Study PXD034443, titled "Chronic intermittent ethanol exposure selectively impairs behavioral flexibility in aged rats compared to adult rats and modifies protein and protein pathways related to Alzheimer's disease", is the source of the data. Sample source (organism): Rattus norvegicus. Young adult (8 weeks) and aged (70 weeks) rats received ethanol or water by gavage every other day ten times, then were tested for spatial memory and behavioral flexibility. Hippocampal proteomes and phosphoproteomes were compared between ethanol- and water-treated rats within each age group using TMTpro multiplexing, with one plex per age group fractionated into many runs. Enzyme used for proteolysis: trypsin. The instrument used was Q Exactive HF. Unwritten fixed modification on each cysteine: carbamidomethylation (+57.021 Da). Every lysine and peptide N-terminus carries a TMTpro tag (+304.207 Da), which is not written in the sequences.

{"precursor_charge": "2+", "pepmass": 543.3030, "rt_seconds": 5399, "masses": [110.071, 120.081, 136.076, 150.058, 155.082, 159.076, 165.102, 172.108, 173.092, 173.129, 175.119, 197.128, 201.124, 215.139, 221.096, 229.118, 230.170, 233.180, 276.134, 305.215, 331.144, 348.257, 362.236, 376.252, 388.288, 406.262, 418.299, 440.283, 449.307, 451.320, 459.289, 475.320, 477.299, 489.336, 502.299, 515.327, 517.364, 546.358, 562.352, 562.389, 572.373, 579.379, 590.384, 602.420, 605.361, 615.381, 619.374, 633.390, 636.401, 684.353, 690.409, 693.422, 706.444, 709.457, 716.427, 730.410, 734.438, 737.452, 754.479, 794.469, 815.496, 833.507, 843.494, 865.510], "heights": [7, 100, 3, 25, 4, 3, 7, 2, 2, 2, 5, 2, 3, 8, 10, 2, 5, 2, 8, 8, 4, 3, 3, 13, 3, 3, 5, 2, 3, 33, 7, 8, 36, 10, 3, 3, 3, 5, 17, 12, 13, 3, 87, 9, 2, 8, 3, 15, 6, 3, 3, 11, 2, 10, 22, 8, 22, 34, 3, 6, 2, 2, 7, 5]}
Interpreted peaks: y1 = 150.058, y2 = 221.096, b1 = 376.252, b2 = 477.299, b3 = 590.384, b4 = 737.452, b5 = 865.510, y3-H2O = 331.144, b2-H2O = 459.289, b3-H2O = 572.373, a1 = 348.257, a2 = 449.307, a3 = 562.389, a4 = 709.457, int. TL-H2O = 197.128, int. TL = 215.139, int. FQ = 276.134, imm F = 120.081, whole tag = 305.215
Interpretation: ATLFQAM (confidence 0.98)
Mods: only the fixed ones; Elemental formula: C43[13C]7H81N9[15N]2O13S; Precursor mass error: +0.3 ppm; Matched intensity: 58%; Backbone bonds with an ion: 6 of 6; From protein: ubiquitinyl hydrolase 1 (Otulin, B0BMY6); Protein positions: 134-140; Protein's organism: Rattus norvegicus; Specificity: one end was not made by the enzyme; Order not fixed by the main ion series: none